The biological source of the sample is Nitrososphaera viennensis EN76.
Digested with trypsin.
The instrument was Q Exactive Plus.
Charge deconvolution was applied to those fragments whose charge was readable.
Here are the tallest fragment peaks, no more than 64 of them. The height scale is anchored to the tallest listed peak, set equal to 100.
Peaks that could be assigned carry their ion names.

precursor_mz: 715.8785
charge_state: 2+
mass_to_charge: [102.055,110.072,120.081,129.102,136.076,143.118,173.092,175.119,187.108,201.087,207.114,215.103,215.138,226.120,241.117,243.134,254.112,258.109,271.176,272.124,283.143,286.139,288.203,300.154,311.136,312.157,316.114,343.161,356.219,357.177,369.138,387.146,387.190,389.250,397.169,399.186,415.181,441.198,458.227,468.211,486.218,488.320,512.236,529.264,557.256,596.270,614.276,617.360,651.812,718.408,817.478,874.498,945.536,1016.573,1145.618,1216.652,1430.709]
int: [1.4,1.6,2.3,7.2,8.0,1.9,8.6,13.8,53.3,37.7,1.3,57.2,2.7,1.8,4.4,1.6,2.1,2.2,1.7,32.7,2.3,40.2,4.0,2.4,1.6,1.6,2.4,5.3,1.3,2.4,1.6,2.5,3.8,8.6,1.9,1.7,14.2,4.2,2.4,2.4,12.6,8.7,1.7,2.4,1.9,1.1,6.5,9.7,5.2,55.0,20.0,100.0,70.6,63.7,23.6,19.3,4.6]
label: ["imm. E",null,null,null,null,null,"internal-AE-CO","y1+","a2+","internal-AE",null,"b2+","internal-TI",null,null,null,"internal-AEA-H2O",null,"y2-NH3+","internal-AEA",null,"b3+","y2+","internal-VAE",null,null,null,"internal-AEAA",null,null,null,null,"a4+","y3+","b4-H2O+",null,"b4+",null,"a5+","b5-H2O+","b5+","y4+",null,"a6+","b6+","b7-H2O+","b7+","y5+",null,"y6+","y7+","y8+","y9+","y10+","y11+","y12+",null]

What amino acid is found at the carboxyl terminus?
Arginine [R].

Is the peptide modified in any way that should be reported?
No, there is none to report.

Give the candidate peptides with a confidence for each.
DVAEAAGVTEVTIR
Match confidence: very high

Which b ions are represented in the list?
b2, b3, b4, b5, b6 and b7.

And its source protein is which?
Transcription initiation factor IIB (tfb1, A0A060HC45), residues 279 to 292.

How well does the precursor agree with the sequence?
theoretical_mz=715.8779; error=+0.8 ppm.

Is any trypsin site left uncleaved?
Missed sites: 0.